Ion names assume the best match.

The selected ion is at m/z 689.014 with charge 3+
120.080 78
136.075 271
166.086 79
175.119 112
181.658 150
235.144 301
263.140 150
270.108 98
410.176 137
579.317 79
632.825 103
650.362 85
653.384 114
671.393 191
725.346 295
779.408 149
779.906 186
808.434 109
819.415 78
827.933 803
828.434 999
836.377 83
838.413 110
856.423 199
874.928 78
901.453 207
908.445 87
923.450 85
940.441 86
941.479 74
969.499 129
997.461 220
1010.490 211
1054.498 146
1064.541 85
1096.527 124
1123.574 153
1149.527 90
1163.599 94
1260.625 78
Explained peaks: 725.346 [y7] | 940.441 [y9] | 997.461 [y10] | 1096.527 [y11] | 270.108 [b3] | 856.423 [b9] | 969.499 [b10] | 836.377 [y8-NH3] | 838.413 [b9-H2O] | 120.080 [imm(F)] | 136.075 [imm(Y)]
Possible sequences: {"GPDFPTAGLIVGSQGTADAYK": "probable"}
PTMs: none | Share of listed intensity explained: 25% | Backbone bonds with an ion: 6 of 20 | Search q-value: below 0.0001 | Source protein: DNA gyrase subunit A (gyrA, P9WG47) | Position in protein: 225-245 | Species: Mycobacterium tuberculosis
Likely co-fragmented peptide: YVM(ox)PPSLHLSDSAAASVFR, 3+, precursor 688.68. Ions: 175.119 [y1] | 263.140 [b2] | 410.176 [b3] | 650.362 [y6] | 808.434 [y8] | 1010.490 [y10] | 1123.574 [y11] | 1260.625 [y12]

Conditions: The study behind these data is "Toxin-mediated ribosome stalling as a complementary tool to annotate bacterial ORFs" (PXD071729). The analysed material came from Mycobacterium tuberculosis H37Rv. Protein digestion was performed with trypsin. Tandem mass spectra were obtained on Orbitrap Eclipse.